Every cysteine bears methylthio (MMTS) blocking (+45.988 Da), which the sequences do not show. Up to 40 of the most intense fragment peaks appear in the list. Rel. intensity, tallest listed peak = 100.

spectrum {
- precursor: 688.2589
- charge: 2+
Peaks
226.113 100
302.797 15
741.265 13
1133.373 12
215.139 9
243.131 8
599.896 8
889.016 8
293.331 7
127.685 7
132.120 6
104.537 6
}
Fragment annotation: 741.265 [y6+] | 1133.373 [y10+] | 243.131 [b2+] | 215.139 [a2+]
What it could be:
  LESCGVTSDNCR - low, 60%
  something unlisted - low, 40%

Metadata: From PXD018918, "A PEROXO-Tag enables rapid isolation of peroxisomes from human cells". This sample is of Homo sapiens origin. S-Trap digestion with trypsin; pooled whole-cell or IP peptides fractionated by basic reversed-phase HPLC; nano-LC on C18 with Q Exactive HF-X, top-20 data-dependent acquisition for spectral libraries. The proteins were cleaved with trypsin. Acquisition instrument: Q Exactive HF-X.